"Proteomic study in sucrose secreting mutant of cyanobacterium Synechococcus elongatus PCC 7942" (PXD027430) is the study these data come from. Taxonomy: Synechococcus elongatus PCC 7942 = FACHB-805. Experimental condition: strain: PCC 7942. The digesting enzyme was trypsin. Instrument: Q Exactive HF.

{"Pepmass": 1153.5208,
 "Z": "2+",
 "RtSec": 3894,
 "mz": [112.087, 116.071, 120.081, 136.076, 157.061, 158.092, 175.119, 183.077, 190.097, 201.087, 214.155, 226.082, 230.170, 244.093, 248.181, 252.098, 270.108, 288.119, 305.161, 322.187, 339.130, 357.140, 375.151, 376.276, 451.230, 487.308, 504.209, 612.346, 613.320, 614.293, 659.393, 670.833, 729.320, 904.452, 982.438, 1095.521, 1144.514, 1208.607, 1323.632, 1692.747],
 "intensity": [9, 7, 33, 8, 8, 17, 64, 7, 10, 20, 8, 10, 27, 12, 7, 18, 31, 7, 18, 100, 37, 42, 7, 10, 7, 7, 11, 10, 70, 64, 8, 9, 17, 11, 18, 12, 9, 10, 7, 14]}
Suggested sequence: (ac)-ASSSFNSNEDLLNRDYEFR
Confidence in the match: 0.99
Runners-up: none
Cleavages seen: 10 of 18; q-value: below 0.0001
Interpreted peaks: {"175.12": "y(1)", "322.19": "y(2)", "451.23": "y(3)", "614.29": "y(4)", "729.32": "y(5)", "613.32": "y(9)(2+)", "670.83": "y(10)(2+)", "201.09": "b(2)", "288.12": "b(3)", "375.15": "b(4)", "1692.75": "b(15)", "158.09": "y(1)-NH3", "305.16": "y(2)-NH3", "982.44": "y(7)-NH3", "1095.52": "y(8)-NH3", "1208.61": "y(9)-NH3", "1323.63": "y(10)-NH3", "183.08": "b(2)-H2O", "270.11": "b(3)-H2O", "357.14": "b(4)-H2O", "504.21": "b(5)-H2O", "1144.51": "parent-H2O(2+)", "226.08": "internal NE-H2O", "244.09": "internal NE", "112.09": "R-NH3 immonium", "120.08": "F immonium", "136.08": "Y immonium"}